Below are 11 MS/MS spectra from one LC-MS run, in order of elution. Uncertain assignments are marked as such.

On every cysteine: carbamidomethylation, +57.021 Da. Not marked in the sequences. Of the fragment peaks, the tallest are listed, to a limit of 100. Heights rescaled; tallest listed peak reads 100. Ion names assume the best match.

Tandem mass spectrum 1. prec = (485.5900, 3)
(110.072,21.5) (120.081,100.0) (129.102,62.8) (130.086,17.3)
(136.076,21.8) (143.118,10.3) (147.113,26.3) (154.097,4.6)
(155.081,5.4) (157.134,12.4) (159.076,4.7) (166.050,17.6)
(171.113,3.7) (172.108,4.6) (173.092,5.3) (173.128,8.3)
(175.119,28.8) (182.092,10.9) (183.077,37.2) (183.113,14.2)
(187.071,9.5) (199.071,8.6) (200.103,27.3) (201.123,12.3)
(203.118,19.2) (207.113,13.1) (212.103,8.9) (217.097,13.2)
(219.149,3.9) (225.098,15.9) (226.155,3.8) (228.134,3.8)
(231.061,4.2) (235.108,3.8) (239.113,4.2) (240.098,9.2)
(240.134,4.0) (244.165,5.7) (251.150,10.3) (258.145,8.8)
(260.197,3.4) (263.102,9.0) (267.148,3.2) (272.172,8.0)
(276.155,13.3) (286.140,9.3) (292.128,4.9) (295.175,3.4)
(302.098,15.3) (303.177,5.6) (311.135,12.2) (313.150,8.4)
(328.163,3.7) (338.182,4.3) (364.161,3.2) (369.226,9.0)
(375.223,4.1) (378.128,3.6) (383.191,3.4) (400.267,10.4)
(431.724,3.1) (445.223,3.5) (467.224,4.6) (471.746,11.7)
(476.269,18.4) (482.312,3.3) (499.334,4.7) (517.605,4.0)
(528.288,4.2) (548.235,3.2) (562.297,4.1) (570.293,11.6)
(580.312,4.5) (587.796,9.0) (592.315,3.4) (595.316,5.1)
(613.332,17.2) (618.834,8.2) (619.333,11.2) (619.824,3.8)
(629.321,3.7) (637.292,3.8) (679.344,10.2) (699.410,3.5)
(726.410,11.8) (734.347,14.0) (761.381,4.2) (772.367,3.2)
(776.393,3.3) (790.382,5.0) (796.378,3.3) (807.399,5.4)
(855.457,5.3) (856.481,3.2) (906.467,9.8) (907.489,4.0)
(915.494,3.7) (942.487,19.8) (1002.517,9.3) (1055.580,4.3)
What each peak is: 147.113 -> y1 +K; 276.155 -> y2 +E; 375.223 -> y3 +V; 476.269 -> y4 +T; 613.332 -> y5 +H; 726.410 -> y6 +L; 855.457 -> y7 +E; 942.487 -> y8 +S; 471.746 -> y8²⁺; 1055.580 -> y9 +L; 528.288 -> y9²⁺; 200.103 -> b2 +AQ; 328.163 -> b3 +Q; 129.102 -> y1-H2O; 130.086 -> y1-NH3; 258.145 -> y2-H2O; 595.316 -> y5-H2O; 618.834 -> y11-H2O²⁺; 619.333 -> y11-NH3²⁺; 182.092 -> b2-H2O; 183.077 -> b2-NH3; 311.135 -> b3-NH3; 172.108 -> a2; 338.182 -> int HTV; 467.224 -> int SELH; 110.072 -> immonium H
Ranked matches: {"AQQALSELHTVEK with an M+1 precursor": "likely, 75%", "AQQ[Deamidated]ALSELHTVEK": "unlikely, 10%"}
The 1 Da shift has two readings: isotope or deamidation.

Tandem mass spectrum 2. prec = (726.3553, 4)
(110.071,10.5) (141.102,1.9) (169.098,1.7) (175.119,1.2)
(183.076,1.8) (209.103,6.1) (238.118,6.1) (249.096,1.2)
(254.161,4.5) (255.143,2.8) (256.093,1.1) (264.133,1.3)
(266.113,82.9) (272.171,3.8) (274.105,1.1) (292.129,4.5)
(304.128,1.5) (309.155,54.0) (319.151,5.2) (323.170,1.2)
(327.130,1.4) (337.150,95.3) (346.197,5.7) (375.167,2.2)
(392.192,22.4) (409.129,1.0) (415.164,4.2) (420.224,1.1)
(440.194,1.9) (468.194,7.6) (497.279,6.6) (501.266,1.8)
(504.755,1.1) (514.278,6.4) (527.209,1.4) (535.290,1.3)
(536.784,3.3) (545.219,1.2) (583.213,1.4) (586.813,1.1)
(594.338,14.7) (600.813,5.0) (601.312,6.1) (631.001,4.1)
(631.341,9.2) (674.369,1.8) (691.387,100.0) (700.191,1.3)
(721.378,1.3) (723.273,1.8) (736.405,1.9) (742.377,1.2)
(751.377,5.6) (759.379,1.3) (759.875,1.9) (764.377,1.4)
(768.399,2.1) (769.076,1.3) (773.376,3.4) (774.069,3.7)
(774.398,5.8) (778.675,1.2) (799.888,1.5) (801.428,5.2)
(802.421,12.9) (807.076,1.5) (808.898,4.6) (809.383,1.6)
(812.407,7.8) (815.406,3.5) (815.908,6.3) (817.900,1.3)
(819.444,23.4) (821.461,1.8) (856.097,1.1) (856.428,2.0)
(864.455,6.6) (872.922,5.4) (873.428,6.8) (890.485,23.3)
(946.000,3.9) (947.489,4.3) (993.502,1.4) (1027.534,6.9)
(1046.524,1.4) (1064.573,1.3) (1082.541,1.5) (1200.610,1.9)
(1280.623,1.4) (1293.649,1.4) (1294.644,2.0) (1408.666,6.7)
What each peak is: 175.119 -> y1 +R; 272.171 -> y2 +P; 497.279 -> y4 +PQ; 594.338 -> y5 +P; 691.387 -> y6 +P; 346.197 -> y6²⁺; 819.444 -> y7 +Q; 890.485 -> y8 +A; 1027.534 -> y9 +H; 514.278 -> y9²⁺; 742.377 -> y14²⁺; 946.000 -> y18²⁺; 631.001 -> y18³⁺; 721.378 -> y21³⁺ +AAE; 774.069 -> y23³⁺ +GT; 812.407 -> y24³⁺ +D; 856.097 -> y25³⁺ +M; 266.113 -> b3 +[Gln->pyro-Glu]-QGP; 337.150 -> b4 +A; 468.194 -> b5 +M; 583.213 -> b6 +D; 254.161 -> y2-H2O; 255.143 -> y2-NH3; 674.369 -> y6-NH3; 802.421 -> y7-NH3; 723.273 -> b8-H2O; 238.118 -> a3; 309.155 -> a4; 440.194 -> a5; 141.102 -> int PA-CO; 169.098 -> int PA; 209.103 -> int HA; 256.093 -> int DGT-H2O; 274.105 -> int DGT; 323.170 -> int QPP; 415.164 -> int PAMD; 420.224 -> int QPPP; 110.071 -> immonium H; 774.398 -> y23³⁺ 13C; 856.428 -> y25³⁺ 13C
Ranked matches: {"[Gln->pyro-Glu]-QGPAMDGTAAEPRPGAGSLQHAQPPPQPR": "confident, 99%"}

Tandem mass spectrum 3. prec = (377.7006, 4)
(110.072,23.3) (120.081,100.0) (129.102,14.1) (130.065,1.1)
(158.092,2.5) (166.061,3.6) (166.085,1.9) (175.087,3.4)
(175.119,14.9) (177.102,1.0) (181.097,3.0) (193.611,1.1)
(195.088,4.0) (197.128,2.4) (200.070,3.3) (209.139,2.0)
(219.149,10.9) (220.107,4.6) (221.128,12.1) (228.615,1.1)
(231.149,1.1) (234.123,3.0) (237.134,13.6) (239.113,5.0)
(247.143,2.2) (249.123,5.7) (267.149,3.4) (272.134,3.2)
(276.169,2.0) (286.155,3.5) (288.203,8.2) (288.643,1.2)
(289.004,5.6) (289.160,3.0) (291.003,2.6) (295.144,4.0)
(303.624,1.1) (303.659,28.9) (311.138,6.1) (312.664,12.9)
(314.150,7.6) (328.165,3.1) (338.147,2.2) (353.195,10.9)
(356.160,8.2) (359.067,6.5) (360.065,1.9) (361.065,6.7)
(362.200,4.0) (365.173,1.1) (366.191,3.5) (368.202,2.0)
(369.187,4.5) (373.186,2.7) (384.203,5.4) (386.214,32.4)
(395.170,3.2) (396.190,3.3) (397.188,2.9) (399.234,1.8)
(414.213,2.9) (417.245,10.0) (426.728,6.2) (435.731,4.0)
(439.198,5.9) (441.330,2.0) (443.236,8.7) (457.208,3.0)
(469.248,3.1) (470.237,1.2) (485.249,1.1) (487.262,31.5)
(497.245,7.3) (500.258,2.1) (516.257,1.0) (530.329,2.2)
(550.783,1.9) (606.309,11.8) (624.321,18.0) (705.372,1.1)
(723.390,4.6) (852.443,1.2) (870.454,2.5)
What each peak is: 175.119 -> y1 +R; 289.160 -> y2 +N; 386.214 -> y3 +P; 193.611 -> y3²⁺; 487.262 -> y4 +T; 624.321 -> y5 +H; 312.664 -> y5²⁺; 723.390 -> y6 +V; 362.200 -> y6²⁺; 870.454 -> y7 +F; 435.731 -> y7²⁺; 158.092 -> y1-NH3; 272.134 -> y2-NH3; 368.202 -> y3-H2O; 369.187 -> y3-NH3; 469.248 -> y4-H2O; 470.237 -> y4-NH3; 606.309 -> y5-H2O; 303.659 -> y5-H2O²⁺; 705.372 -> y6-H2O; 353.195 -> y6-H2O²⁺; 852.443 -> y7-H2O; 426.728 -> y7-H2O²⁺; 500.258 -> y8-H2O²⁺; 550.783 -> y9-H2O²⁺; 373.186 -> b3-NH3; 234.123 -> a2; 209.139 -> int VH-CO; 219.149 -> int FV-CO; 221.128 -> int TF-CO; 237.134 -> int VH; 239.113 -> int HT; 247.143 -> int FV; 249.123 -> int TF; 267.149 -> int FF-CO; 276.169 -> int FK; 295.144 -> int FF; 384.203 -> int FVH; 396.190 -> int TFF; 485.249 -> int FVHT; 110.072 -> immonium H; 120.081 -> immonium F
Ranked matches: {"NFKTFFVHTPNR": "confident, 99%"}

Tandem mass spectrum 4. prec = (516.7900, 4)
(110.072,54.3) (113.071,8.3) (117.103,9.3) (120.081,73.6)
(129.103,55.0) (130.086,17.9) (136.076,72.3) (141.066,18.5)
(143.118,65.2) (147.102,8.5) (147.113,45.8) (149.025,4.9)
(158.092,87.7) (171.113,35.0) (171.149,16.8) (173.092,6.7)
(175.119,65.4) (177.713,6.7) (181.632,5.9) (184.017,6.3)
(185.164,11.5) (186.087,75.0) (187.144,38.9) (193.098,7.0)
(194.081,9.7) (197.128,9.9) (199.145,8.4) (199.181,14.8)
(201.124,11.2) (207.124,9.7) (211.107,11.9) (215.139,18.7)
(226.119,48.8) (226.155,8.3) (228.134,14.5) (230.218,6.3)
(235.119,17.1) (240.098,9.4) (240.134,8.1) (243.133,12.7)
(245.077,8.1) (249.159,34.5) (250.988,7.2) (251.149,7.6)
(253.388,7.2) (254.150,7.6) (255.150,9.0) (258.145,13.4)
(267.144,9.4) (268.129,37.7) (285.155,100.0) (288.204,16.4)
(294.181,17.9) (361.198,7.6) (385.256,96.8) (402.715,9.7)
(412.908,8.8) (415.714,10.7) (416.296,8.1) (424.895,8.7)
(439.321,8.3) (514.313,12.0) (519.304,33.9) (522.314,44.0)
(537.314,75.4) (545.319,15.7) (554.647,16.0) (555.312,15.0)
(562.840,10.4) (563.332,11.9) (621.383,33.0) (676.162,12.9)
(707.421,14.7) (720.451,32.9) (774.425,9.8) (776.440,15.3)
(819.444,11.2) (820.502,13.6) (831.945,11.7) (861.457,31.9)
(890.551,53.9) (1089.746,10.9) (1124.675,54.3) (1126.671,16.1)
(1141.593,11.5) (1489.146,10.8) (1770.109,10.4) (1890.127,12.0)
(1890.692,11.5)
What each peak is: 175.119 -> y1 +R; 288.204 -> y2 +L; 385.256 -> y3 +P; 522.314 -> y4 +H; 621.383 -> y5 +V; 720.451 -> y6 +V; 890.551 -> y8 +GL; 514.313 -> y9²⁺ +H; 1124.675 -> y10 +P; 562.840 -> y10²⁺; 776.440 -> y14²⁺; 186.087 -> b2 +NA; 285.155 -> b3 +V; 267.144 -> b3-H2O; 268.129 -> b3-NH3; 158.092 -> a2; 110.072 -> immonium H
Ranked matches: {"NAVVQ[Deamidated]GLEQPHGLVVHPLR": "probable, 90%"}

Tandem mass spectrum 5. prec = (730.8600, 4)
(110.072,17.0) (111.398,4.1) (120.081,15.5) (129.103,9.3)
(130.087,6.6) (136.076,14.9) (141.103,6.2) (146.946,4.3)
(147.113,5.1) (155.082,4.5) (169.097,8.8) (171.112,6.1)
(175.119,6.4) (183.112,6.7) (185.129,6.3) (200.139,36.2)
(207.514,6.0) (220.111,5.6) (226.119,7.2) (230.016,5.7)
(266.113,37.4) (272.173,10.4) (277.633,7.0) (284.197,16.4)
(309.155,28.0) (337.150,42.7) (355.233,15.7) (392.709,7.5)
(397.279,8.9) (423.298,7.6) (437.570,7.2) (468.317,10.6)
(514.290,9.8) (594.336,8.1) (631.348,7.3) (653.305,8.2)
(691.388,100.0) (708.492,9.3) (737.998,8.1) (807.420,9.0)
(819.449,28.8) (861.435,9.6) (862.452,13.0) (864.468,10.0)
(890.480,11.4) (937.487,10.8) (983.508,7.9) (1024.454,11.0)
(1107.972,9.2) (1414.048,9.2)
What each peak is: 175.119 -> y1 +R; 272.173 -> y2 +P; 594.336 -> y5 +PPQ; 691.388 -> y6 +P; 819.449 -> y7 +Q; 890.480 -> y8 +A; 937.487 -> y18-NH3²⁺; 266.113 -> b3-H2O; 337.150 -> b4-H2O; 141.103 -> int PA-CO; 155.082 -> int GP; 169.097 -> int PA; 226.119 -> int QP; 110.072 -> immonium H
Ranked matches: {"Q[Deamidated]GPAMDGTAAEPRPGAGSLQHAQPPPQPR": "unlikely, 30%", "QGPAMDGTAAEPRPGAGSLQHAQPPPQPR with an M+1 precursor": "unlikely, 15%", "QGPAMDGTAAEPRPGAGSLQ[Deamidated]HAQPPPQPR": "unlikely, 15%"}

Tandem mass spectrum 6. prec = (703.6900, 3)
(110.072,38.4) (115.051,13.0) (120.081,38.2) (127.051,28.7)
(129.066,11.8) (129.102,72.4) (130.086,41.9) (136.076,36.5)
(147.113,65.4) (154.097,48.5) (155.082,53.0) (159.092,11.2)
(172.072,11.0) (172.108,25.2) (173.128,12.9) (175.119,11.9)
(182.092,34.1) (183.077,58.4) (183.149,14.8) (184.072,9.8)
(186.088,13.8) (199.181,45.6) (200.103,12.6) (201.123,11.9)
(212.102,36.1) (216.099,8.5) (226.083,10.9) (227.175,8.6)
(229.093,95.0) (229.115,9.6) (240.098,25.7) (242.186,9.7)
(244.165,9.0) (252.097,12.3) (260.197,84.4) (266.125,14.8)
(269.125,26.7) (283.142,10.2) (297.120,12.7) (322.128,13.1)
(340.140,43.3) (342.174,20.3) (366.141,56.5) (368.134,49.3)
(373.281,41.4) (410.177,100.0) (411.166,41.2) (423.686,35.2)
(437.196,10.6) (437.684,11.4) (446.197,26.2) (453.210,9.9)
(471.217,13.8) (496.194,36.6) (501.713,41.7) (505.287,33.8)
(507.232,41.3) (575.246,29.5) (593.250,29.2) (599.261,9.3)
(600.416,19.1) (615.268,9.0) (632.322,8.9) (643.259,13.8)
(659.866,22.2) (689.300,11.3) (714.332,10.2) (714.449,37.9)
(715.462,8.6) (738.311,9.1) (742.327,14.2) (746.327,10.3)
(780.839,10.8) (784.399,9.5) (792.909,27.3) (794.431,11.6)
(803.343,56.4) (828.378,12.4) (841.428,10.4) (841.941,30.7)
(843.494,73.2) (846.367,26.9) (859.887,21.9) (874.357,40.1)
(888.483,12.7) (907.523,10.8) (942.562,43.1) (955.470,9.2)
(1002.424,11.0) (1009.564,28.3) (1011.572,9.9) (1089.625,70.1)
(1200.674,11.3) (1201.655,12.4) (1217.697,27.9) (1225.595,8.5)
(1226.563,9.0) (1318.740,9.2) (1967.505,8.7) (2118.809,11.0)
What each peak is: 147.113 -> y1 +K; 260.197 -> y2 +L; 373.281 -> y3 +I; 714.449 -> y6 +NNL; 843.494 -> y7 +E; 942.562 -> y8 +V; 1089.625 -> y9 +F; 1217.697 -> y10 +Q; 172.072 -> b1 +[Carbamyl]-Q; 129.102 -> y1-H2O; 130.086 -> y1-NH3; 242.186 -> y2-H2O; 226.083 -> b2-NH3; 874.357 -> b8-H2O; 437.684 -> b8-H2O²⁺; 1002.424 -> b9-H2O; 501.713 -> b9-H2O²⁺; 575.246 -> b10-H2O²⁺; 689.300 -> b12-H2O²⁺; 746.327 -> b13-H2O²⁺; 803.343 -> b14-H2O²⁺; 859.887 -> b15-H2O²⁺; 186.088 -> int AGG; 471.217 -> int ENNL; 110.072 -> immonium H; 120.081 -> immonium F; 159.092 -> immonium W
Ranked matches: {"[Carbamyl]-QAGGN[Deamidated]PWHQFVENNLILK": "possible, 50%", "[Carbamyl]-Q[Deamidated]AGGNPWHQFVENNLILK": "unlikely, 20%", "[Carbamyl]-QAGGNPWHQFVENNLILK with an M+1 precursor": "unlikely, 20%", "[Carbamyl]-QAGGNPWHQ[Deamidated]FVENNLILK": "unlikely, 5%"}

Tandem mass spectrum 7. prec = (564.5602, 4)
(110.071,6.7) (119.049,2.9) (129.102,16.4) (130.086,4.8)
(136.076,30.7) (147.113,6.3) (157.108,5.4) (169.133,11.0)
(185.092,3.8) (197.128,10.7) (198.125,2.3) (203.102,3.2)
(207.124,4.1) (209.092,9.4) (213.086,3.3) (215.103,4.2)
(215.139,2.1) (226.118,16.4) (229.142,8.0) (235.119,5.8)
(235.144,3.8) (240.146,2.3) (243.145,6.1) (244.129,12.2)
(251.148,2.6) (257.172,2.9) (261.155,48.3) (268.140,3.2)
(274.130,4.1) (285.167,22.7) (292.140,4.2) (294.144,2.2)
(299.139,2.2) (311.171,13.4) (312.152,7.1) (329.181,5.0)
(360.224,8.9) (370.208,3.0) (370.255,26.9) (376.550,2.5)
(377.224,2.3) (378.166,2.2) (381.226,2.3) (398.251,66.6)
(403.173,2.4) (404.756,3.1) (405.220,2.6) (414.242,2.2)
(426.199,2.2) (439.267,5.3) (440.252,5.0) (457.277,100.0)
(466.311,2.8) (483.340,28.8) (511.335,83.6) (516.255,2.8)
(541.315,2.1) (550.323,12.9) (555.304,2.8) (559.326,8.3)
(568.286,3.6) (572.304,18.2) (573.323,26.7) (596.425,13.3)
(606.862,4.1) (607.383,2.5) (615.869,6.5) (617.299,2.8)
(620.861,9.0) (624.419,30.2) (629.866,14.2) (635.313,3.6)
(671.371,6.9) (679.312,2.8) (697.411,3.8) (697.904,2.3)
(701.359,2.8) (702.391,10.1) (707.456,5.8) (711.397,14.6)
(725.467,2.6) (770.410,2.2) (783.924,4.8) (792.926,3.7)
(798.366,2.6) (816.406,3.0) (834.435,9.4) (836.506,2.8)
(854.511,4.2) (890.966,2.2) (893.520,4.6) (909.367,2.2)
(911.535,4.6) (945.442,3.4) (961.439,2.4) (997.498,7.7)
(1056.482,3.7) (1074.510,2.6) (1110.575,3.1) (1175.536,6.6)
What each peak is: 147.113 -> y1 +K; 261.155 -> y2 +N; 360.224 -> y3 +V; 457.277 -> y4 +P; 229.142 -> y4²⁺; 572.304 -> y5 +D; 671.371 -> y6 +V; 834.435 -> y7 +Y; 997.498 -> y8 +Y; 1110.575 -> y9 +L; 701.359 -> y12²⁺ +GPH; 816.406 -> y14²⁺ +TE; 285.167 -> b2 +RQ; 398.251 -> b3 +L; 511.335 -> b4 +L; 624.419 -> b5 +L; 725.467 -> b6 +T; 854.511 -> b7 +E; 911.535 -> b8 +G; 573.323 -> b10²⁺ +PH; 629.866 -> b11²⁺ +L; 711.397 -> b12²⁺ +Y; 792.926 -> b13²⁺ +Y; 129.102 -> y1-H2O; 130.086 -> y1-NH3; 243.145 -> y2-H2O; 244.129 -> y2-NH3; 439.267 -> y4-H2O; 440.252 -> y4-NH3; 268.140 -> b2-NH3; 381.226 -> b3-NH3; 707.456 -> b6-H2O; 836.506 -> b7-H2O; 893.520 -> b8-H2O; 620.861 -> b11-H2O²⁺; 702.391 -> b12-H2O²⁺; 783.924 -> b13-H2O²⁺; 890.966 -> b15-H2O²⁺; 257.172 -> a2; 370.255 -> a3; 483.340 -> a4; 596.425 -> a5; 169.133 -> int PV-CO; 185.092 -> int DP-CO; 197.128 -> int PV; 207.124 -> int PH-CO; 213.086 -> int DP; 215.103 -> int VD; 215.139 -> int LT; 235.119 -> int PH; 251.148 -> int HL; 292.140 -> int GPH; 311.171 -> int PVN; 312.152 -> int VDP; 378.166 -> int YVD; 426.199 -> int YYV; 110.071 -> immonium H; 136.076 -> immonium Y
Ranked matches: {"RQLLLTEGPHLYYVDPVNK": "confident, 99%"}

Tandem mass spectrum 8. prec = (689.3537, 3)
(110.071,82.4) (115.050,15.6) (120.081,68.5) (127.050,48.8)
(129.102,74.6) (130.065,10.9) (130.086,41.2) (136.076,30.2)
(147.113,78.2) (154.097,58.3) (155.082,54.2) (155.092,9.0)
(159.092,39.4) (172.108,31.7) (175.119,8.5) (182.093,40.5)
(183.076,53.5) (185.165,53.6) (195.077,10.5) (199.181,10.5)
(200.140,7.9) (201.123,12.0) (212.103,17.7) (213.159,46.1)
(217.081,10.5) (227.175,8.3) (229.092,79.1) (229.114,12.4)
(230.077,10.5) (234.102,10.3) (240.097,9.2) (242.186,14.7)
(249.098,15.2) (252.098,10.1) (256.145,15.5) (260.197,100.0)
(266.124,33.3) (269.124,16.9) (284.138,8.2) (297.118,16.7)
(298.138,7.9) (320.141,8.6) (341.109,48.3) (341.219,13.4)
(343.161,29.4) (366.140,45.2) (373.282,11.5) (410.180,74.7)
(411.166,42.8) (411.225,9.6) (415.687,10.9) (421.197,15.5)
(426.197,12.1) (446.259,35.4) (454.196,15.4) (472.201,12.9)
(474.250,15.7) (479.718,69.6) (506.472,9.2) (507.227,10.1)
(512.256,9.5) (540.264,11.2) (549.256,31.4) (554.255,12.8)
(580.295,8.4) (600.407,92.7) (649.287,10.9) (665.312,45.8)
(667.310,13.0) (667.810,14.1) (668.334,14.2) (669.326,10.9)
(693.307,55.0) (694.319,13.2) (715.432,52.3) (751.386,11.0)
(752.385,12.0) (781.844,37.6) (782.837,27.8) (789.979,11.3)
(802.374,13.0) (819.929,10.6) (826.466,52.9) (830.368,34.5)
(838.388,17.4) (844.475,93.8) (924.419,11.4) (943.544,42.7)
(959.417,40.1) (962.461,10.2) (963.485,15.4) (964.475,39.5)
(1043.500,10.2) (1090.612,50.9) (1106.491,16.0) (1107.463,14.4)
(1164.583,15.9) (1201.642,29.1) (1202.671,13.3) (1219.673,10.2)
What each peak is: 147.113 -> y1 +K; 260.197 -> y2 +L; 373.282 -> y3 +I; 600.407 -> y5 +NL; 715.432 -> y6 +N[Deamidated]; 844.475 -> y7 +E; 943.544 -> y8 +V; 1090.612 -> y9 +F; 819.929 -> y13²⁺; 129.102 -> y1-H2O; 130.086 -> y1-NH3; 242.186 -> y2-H2O; 826.466 -> y7-H2O; 1201.642 -> y10-NH3; 182.093 -> b2-H2O; 183.076 -> b2-NH3; 240.097 -> b3-NH3; 297.118 -> b4-NH3; 410.180 -> b5-H2O; 411.166 -> b5-NH3; 507.227 -> b6-H2O; 693.307 -> b7-H2O; 830.368 -> b8-H2O; 415.687 -> b8-H2O²⁺; 959.417 -> b9-NH3; 479.718 -> b9-H2O²⁺; 1106.491 -> b10-NH3; 667.310 -> b12-H2O²⁺; 781.844 -> b14-H2O²⁺; 838.388 -> b15-H2O²⁺; 172.108 -> a2; 115.050 -> int GG; 199.181 -> int LI-CO; 212.103 -> int NP; 227.175 -> int LI; 229.092 -> int GGN; 230.077 -> int N[Deamidated]N; 256.145 -> int PW-CO; 266.124 -> int HQ; 269.124 -> int GNP; 284.138 -> int PW; 341.219 -> int NLI; 343.161 -> int N[Deamidated]NL; 421.197 -> int PWH; 472.201 -> int EN[Deamidated]NL; 549.256 -> int PWHQ; 110.071 -> immonium H; 120.081 -> immonium F; 159.092 -> immonium W; 667.810 -> b12-H2O²⁺ 13C
Ranked matches: {"QAGGNPWHQFVEN[Deamidated]NLILK": "probable, 95%"}

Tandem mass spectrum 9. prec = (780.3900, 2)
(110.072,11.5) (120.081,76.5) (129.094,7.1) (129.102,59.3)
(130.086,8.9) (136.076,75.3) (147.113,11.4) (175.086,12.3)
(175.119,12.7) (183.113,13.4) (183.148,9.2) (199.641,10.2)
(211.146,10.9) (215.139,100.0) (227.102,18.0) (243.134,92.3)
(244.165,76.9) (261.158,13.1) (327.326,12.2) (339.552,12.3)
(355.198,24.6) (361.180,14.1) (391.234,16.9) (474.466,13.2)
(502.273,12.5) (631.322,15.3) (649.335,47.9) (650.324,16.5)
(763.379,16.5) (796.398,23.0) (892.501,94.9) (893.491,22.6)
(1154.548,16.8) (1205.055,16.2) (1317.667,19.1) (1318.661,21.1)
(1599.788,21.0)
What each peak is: 147.113 -> y1 +K; 244.165 -> y2 +P; 391.234 -> y3 +F; 892.501 -> y7; 1317.667 -> y10 +YDF; 243.134 -> b2 +LE; 129.102 -> y1-H2O; 130.086 -> y1-NH3; 650.324 -> y10-H2O²⁺; 215.139 -> a2; 227.102 -> int PE; 355.198 -> int PEK; 649.335 -> int PEKFF; 120.081 -> immonium F; 136.076 -> immonium Y; 1318.661 -> y10 13C
Ranked matches: {"LEYDFPEKFFPK": "probable, 90%"}

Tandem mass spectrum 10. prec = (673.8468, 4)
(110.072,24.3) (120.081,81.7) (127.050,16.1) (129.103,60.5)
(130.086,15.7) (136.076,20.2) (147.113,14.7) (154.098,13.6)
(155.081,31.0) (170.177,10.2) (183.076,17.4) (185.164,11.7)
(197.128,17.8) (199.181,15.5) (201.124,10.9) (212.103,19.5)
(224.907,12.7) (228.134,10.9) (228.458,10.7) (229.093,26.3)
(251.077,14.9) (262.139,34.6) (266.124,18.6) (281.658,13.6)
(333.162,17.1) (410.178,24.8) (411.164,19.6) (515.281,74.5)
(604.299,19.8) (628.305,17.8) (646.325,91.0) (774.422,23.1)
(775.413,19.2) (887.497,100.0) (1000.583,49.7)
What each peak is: 147.113 -> y1 +K; 262.139 -> y2 +D; 515.281 -> y5 +GPV; 646.325 -> y6 +M; 774.422 -> y7 +K; 887.497 -> y8 +L; 1000.583 -> y9 +I; 129.103 -> y1-H2O; 130.086 -> y1-NH3; 628.305 -> y6-H2O; 183.076 -> b2-NH3; 410.178 -> b5-H2O; 411.164 -> b5-NH3; 155.081 -> int GP; 197.128 -> int PV; 212.103 -> int NP; 228.134 -> int NL; 229.093 -> int NN; 266.124 -> int HQ; 110.072 -> immonium H; 120.081 -> immonium F
Ranked matches: {"QAGGNPWHQFVENNLILKMGPVDK": "probable, 90%"}

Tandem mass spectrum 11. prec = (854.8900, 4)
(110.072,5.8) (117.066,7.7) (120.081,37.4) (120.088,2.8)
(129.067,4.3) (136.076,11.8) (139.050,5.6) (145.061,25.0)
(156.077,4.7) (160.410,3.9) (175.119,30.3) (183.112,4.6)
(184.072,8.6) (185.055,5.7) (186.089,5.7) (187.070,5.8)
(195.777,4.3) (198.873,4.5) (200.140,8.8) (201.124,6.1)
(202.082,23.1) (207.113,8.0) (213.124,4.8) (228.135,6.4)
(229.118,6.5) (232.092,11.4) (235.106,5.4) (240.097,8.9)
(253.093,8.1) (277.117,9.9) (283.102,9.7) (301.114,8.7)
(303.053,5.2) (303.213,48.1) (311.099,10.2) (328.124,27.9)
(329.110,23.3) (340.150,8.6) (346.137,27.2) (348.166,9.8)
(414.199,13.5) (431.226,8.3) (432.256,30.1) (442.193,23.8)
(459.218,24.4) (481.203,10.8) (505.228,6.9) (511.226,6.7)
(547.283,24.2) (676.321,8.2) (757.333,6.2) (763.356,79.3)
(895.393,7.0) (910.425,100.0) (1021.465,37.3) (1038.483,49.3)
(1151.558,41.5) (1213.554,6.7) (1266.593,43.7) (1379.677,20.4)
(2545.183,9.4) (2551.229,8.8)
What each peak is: 175.119 -> y1 +R; 303.213 -> y2 +K; 432.256 -> y3 +E; 547.283 -> y4 +D; 676.321 -> y5 +E; 763.356 -> y6 +S; 910.425 -> y7 +F; 1038.483 -> y8 +Q; 1151.558 -> y9 +L; 1266.593 -> y10 +D; 1379.677 -> y11 +L; 145.061 -> b2 +SG; 232.092 -> b3 +S; 346.137 -> b4 +N; 459.218 -> b5 +I; 1021.465 -> y8-NH3; 328.124 -> b4-H2O; 329.110 -> b4-NH3; 442.193 -> b5-NH3; 117.066 -> a2; 431.226 -> a5; 184.072 -> int SN-H2O; 200.140 -> int NI-CO; 201.124 -> int DL-CO; 202.082 -> int SN; 207.113 -> int SF-CO; 228.135 -> int NI; 229.118 -> int DL; 235.106 -> int SF; 253.093 -> int HD; 277.117 -> int FE; 481.203 -> int HDLD; 505.228 -> int FELD; 110.072 -> immonium H; 120.081 -> immonium F; 136.076 -> immonium Y
Ranked matches: {"SGSNIEQYIHDLDSN[Deamidated]SFELDLQFSEDEKR": "possible, 50%", "SGSNIEQ[Deamidated]YIHDLDSNSFELDLQFSEDEKR": "possible, 45%"}
Localization is not certain.

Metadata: Material from Homo sapiens was analysed. For digestion, trypsin was used. MS/MS fragmentation: HCD.